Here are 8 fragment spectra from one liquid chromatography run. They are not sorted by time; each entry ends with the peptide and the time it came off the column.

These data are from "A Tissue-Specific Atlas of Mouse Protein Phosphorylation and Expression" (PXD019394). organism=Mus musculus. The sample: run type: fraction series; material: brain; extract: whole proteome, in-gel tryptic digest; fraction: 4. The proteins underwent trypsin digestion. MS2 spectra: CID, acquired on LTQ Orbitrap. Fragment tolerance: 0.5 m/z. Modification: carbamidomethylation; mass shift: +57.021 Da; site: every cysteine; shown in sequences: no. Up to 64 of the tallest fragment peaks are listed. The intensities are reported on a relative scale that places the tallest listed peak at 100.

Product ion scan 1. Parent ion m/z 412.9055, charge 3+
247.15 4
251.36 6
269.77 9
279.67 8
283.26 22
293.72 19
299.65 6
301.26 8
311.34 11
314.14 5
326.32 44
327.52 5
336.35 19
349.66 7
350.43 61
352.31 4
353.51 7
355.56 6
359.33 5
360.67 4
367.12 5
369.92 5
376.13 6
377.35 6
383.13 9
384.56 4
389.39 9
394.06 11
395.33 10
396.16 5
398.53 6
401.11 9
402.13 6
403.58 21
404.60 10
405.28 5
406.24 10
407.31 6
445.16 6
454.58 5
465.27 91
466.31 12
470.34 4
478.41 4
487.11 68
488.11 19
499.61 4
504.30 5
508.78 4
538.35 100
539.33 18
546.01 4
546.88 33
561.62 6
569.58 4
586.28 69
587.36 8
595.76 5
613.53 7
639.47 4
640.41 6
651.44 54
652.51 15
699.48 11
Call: KTEQVIMFLK 0.99
Identified fragments:
269.77	y4^2
293.72	b5^2
326.32	y5^2
350.43	b6^2
359.33	b3
504.30	y8^2
538.35	y4
539.33	y4 13C
586.28	b5
587.36	b5 13C
651.44	y5
652.51	y5 13C
699.48	b6
Recorded at 51.5 min

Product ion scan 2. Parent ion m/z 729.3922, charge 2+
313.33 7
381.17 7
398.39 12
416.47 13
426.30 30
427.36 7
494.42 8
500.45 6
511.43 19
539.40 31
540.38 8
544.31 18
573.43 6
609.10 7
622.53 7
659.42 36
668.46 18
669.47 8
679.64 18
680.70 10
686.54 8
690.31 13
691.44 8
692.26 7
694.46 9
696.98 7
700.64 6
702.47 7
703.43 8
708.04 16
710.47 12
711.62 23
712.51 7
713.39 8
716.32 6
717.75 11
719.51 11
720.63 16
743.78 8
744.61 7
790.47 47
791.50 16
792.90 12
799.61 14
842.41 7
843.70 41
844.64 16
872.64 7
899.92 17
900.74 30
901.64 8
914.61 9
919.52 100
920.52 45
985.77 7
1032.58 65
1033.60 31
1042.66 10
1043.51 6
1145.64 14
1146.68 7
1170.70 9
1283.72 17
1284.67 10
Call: LGAALIEMDQQLR 0.99
Identified fragments:
313.33	b4
398.39	a5 or y3-18
416.47	y3
426.30	b5
427.36	b5 13C
511.43	a6
539.40	b6
540.38	b6 13C
544.31	y4
573.43	y9^2
609.10	y10^2
659.42	y5
668.46	b7
669.47	b7 13C
720.63	p-18^2
790.47	y6
791.50	y6 13C
799.61	b8
914.61	b9
919.52	y7
920.52	y7 13C
1032.58	y8
1033.60	y8 13C
1042.66	b10
1043.51	b10 13C
1145.64	y9
1146.68	y9 13C
1170.70	b11
1283.72	b12
1284.67	b12 13C
Recorded at 59.4 min

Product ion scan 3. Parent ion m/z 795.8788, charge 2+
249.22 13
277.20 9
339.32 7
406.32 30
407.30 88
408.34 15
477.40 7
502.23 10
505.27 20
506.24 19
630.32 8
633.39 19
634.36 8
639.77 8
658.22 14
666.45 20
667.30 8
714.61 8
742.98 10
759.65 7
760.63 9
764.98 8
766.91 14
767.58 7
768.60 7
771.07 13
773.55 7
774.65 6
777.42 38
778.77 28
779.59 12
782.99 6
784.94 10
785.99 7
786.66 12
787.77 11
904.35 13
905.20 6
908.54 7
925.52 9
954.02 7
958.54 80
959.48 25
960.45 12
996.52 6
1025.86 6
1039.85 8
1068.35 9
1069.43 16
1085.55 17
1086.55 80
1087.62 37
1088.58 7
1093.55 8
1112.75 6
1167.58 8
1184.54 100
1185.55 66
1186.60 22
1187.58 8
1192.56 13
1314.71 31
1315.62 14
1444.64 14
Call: YLEVQYECVPYK 0.99
Identified fragments:
249.22	a2
277.20	b2
406.32	b3
407.30	y3
408.34	y3 13C
477.40	a4
505.27	b4
633.39	b5
634.36	b5 13C
658.22	y10^2
666.45	y5
667.30	y5 13C
714.61	y11^2
908.54	b7-17
925.52	b7
958.54	y7
959.48	y7 13C
1085.55	b8
1086.55	y8
1087.62	y8 13C
1184.54	b9
1314.71	y10
1315.62	y10 13C
1444.64	b11
Recorded at 51.2 min

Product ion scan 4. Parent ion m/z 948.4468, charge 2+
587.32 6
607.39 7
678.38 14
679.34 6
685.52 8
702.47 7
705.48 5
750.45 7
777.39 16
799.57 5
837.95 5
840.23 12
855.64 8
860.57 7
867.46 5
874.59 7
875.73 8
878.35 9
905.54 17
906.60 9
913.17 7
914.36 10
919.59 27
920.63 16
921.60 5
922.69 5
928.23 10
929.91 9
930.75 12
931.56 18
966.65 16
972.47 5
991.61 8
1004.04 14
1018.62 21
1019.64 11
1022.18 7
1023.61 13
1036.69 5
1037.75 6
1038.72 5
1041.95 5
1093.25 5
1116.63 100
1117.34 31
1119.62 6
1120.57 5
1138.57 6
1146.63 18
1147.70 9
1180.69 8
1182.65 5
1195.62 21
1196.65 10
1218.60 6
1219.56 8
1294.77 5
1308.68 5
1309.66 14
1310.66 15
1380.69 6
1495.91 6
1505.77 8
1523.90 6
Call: GELTDAYQLQVAEEMAK 0.90
Identified fragments:
587.32	b6
607.39	y5
678.38	y6
679.34	y6 13C
750.45	b7
777.39	y7
855.64	y15^2
860.57	b8-18
878.35	b8
905.54	y8
906.60	y8 13C
991.61	b9
1018.62	y9
1019.64	y9 13C
1119.62	b10
1146.63	y10
1147.70	y10 13C
1218.60	b11
1309.66	y11
1380.69	y12
Recorded at 61.4 min

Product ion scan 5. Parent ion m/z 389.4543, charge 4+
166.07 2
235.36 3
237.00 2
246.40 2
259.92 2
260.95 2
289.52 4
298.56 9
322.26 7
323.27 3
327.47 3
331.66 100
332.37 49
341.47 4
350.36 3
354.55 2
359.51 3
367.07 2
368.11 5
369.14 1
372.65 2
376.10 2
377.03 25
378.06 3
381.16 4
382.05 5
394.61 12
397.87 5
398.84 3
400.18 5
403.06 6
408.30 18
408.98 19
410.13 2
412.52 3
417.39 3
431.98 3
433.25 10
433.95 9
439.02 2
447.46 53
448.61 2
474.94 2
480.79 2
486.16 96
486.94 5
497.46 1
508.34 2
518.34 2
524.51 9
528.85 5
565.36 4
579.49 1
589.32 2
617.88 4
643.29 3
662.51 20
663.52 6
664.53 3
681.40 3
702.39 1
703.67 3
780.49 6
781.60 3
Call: VYHVGSHIPGWFR 0.99
Identified fragments:
298.56	b8^3
331.66	y5^2
400.18	b3
447.46	b8^2
486.16	y12^3
508.34	y3
524.51	b10^2
528.85	y9^2
565.36	y4
643.29	b6
662.51	y5
663.52	y5 13C
780.49	b7
781.60	b7 13C
Recorded at 50.3 min

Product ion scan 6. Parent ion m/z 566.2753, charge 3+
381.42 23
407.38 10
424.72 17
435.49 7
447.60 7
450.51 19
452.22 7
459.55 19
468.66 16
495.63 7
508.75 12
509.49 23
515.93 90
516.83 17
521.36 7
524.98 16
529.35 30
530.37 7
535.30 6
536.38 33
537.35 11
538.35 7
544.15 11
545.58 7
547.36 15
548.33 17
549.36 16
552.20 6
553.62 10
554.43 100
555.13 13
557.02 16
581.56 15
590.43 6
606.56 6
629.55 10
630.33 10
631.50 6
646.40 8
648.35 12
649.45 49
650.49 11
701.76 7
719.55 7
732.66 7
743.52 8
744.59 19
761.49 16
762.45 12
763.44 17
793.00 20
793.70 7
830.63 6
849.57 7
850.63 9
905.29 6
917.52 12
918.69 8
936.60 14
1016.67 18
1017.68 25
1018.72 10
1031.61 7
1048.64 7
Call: CSDATLLSSLLEEMK 0.99
Identified fragments:
381.42	b7^2
407.38	y3
424.72	b8^2
468.66	b9^2 or y8^2
515.93	b10-18^2
524.98	b10^2
535.30	b5
536.38	y4
537.35	y4 13C
581.56	b11^2
648.35	b6
649.45	y5
650.49	y5 13C
744.59	y6-18
761.49	b7
849.57	y7
917.52	b9-18
918.69	b9-18 13C
936.60	y8
1048.64	b10
Recorded at 84.5 min

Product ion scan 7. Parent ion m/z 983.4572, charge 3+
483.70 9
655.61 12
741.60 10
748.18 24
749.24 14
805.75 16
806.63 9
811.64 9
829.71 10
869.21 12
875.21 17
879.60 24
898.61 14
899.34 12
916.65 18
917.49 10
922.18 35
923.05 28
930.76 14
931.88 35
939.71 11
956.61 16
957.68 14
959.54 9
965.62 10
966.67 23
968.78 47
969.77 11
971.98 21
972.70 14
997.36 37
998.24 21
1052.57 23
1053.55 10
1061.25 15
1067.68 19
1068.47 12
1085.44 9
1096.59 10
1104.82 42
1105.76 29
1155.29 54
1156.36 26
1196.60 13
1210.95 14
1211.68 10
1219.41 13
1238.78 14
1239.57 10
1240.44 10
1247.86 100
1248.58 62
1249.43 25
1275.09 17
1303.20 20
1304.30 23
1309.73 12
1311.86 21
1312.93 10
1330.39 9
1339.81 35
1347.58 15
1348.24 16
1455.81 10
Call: LAAAQGQTSQGPTQDGGALETSPHEDEPR 0.99
Identified fragments:
655.61	y11^2
741.60	b8
748.18	y14^2
805.75	y15^2
811.64	b9-17 or b18-18^2
875.21	y25^3
879.60	y7
922.18	y27^3
939.71	b10-17
956.61	b10
966.67	y8
968.78	y18^2
997.36	y19^2
1061.25	y20^2
1067.68	y9
1104.82	y21^2
1155.29	y22^2
1196.60	y10
1211.68	b13
1219.41	y23^2
1247.86	y24^2
1309.73	y11
1311.86	y25^2
1330.39	b27-18^2
1347.58	y26^2
Recorded at 34.0 min

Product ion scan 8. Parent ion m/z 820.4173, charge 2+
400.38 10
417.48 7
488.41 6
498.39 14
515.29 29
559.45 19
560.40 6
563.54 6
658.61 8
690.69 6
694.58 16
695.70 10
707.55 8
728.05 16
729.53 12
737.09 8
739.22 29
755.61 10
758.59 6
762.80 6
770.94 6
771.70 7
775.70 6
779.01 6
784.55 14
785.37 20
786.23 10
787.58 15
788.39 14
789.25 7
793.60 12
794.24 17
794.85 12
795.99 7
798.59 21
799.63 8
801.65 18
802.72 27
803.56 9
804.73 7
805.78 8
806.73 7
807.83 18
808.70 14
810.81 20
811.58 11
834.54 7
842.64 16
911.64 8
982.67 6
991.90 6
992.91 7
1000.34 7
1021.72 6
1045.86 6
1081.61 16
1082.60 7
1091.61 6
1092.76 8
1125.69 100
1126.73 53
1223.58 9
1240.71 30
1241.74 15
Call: DGNLDPGELAVAAAAQK 0.99
Identified fragments:
400.38	b4 or y4-17
488.41	y5
498.39	b5-17
515.29	b5
559.45	y6
560.40	y6 13C
563.54	y12^2
658.61	y7
729.53	y8
842.64	y9
911.64	b9
982.67	b10
1081.61	b11
1082.60	b11 13C
1125.69	y12
1126.73	y12 13C
1240.71	y13
1241.74	y13 13C
Recorded at 54.8 min